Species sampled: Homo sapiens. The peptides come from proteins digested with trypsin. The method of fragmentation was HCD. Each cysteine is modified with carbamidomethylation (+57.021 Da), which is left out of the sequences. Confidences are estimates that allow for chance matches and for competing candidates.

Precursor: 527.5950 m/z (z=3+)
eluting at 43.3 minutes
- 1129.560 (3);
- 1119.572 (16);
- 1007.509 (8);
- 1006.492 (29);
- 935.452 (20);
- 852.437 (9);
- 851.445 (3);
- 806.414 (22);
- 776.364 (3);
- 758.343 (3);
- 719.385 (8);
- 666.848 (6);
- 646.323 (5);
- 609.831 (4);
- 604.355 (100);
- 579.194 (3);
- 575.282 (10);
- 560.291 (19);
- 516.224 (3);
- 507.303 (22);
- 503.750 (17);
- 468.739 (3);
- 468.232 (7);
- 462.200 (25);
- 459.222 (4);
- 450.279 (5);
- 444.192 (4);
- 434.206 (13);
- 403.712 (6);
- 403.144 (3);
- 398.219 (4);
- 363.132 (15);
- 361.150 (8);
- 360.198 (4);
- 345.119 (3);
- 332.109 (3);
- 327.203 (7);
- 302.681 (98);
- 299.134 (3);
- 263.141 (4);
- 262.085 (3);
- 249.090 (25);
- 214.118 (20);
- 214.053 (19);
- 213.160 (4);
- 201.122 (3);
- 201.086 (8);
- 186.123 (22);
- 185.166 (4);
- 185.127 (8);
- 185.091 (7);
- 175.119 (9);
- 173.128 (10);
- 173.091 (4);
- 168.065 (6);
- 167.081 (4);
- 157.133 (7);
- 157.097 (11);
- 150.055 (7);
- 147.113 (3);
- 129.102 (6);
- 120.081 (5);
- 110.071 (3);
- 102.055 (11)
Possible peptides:
  TM(ox)NVLAESDPGFKR (prob. 0.99)
Mass error: -2.1 ppm
Cleavages seen: 11 of 13
Protein match: Protein NOXP20 (FAM114A1, Q8IWE2)
Location: 238-251
Taxon: Homo sapiens
Observed mass: 1579.763 Da
Assignments: 102.055: imm(E) | 120.081: imm(F) | 157.133: int(LA-CO) | 173.091: int(AE-CO) | 175.119: y1 | 185.091: b2-CH4SO | 185.127: int(LA) | 185.166: int(VL-CO) | 186.123: int(NV-CO) | 201.086: int(AE) | 213.160: int(VL) | 214.118: int(NV) | 249.090: b2 | 262.085: int(M(ox)N) | 299.134: b3-CH4SO | 302.681: y5 2+ | 327.203: int(NVL) | 332.109: int(ESD) | 345.119: b3-H2O | 360.198: y6 2+ | 361.150: int(M(ox)NV) | 363.132: b3 | 403.144: int(AESD) | 403.712: y7 2+ | 434.206: a4 | 444.192: b4-H2O | 450.279: y3 | 459.222: y8-H2O 2+ | 462.200: b4 | 468.232: y8 2+ | 503.750: y9 2+ | 507.303: y4 | 560.291: y10 2+ | 575.282: b5 | 604.355: y5 | 609.831: y11 2+ | 646.323: b6 | 666.848: y12 2+ | 719.385: y6 | 758.343: b7-NH3 | 806.414: y7 | 935.452: y8 | 1006.492: y9 | 1119.572: y10